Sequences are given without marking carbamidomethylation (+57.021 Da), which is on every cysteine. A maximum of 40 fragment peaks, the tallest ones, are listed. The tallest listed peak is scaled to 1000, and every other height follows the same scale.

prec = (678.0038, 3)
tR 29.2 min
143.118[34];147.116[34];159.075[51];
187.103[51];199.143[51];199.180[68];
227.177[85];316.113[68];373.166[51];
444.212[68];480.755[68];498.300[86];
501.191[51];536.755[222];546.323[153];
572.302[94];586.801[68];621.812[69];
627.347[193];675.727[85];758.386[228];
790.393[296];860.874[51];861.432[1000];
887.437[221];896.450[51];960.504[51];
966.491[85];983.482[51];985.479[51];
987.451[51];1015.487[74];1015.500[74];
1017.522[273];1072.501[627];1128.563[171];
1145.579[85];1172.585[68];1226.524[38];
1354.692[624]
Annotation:
| m/z | ion |
|---|---|
| 147.116 | y1 +K |
| 546.323 | y6 |
| 790.393 | y8 +DE |
| 861.432 | y9 +A |
| 960.504 | y10 +V |
| 480.755 | y10^2+ |
| 1017.522 | y11 +G |
| 1145.579 | y12 +Q |
| 498.300 | b4 |
| 627.347 | b5 +E |
| 758.386 | b6 +M |
| 887.437 | b7 +E |
| 444.212 | b7^2+ |
| 1015.487 | b8 +Q |
| 1072.501 | b9 +G |
| 536.755 | b9^2+ |
| 621.812 | b11^2+ +VA |
| 1128.563 | y12-NH3 |
| 159.075 | int. AS |
| 316.113 | int. ADE |
Top hit: LRVEEMEQGVADEASVAAK
Confidence: 99%
Modified residues: none
Calculated mass: 2030.9943 Da
Intensity explained: 69%
Residues the ladder does not order: L1-E4, D12-E13, A14-A18

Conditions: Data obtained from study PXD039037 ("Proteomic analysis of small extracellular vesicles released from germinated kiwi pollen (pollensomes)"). The sample originates from Actinidia chinensis. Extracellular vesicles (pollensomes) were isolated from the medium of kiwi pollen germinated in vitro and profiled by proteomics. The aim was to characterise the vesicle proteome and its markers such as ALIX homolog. The sample: material: extracellular vesicles from pollen; treatment: germinated pollen; medium: germination medium (10% sucrose, boric acid, calcium nitrate). Proteins were proteolysed with trypsin. Run on TripleTOF 6600.